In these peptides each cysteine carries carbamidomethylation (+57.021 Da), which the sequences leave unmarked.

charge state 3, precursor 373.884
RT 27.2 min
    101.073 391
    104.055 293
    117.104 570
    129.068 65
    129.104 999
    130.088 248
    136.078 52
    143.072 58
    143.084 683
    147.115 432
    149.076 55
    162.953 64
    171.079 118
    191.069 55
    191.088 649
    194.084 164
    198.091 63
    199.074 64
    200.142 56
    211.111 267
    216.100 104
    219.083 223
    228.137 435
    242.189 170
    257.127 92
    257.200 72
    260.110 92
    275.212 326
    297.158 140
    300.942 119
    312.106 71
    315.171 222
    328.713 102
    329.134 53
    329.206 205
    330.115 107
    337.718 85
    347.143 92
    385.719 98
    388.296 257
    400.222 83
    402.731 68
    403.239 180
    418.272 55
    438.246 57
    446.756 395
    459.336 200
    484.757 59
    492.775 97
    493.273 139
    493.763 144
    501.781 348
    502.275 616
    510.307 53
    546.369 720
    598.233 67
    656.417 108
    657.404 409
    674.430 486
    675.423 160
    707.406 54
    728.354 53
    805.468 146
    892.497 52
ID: VQSMQSALKK (confidence 0.99)
Chemical formula: C47H86N14O15S | Calculated monoisotopic mass: 1118.6118 Da | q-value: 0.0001 | Residues the ladder does not order: V1-Q2
Labelled peaks:
147.115	y1
275.212	y2
388.296	y3
459.336	y4
546.369	y5
674.430	y6
337.718	y6++
805.468	y7
403.239	y7++
892.497	y8
446.756	y8++
228.137	b2
315.171	b3
129.104	y1-H2O
130.088	y1-NH3
257.200	y2-H2O
656.417	y6-H2O
657.404	y6-NH3
328.713	y6-H2O++
329.206	y6-NH3++
438.246	y8-NH3++
501.781	y9-H2O++
502.275	y9-NH3++
211.111	b2-NH3
297.158	b3-H2O
200.142	a2
191.088	SM-CO internal
198.091	QS-H2O internal
216.100	QS internal
219.083	SM internal
242.189	LK internal
260.110	MQ internal
329.134	QSM-H2O internal
347.143	QSM internal
400.222	QSAL internal
101.073	immonium Q
104.055	immonium M

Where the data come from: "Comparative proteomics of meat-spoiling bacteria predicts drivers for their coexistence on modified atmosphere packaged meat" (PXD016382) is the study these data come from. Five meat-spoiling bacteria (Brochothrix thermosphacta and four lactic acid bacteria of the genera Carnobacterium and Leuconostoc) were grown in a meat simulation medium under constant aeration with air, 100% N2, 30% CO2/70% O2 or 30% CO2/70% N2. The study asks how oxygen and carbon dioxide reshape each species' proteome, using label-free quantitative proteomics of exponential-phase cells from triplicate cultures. Conditions of this sample: material: bacterial cells; medium: meat simulation medium; time: exponential growth phase. Proteins were proteolysed with trypsin. MS/MS on Q Exactive HF-X, fragmentation by HCD.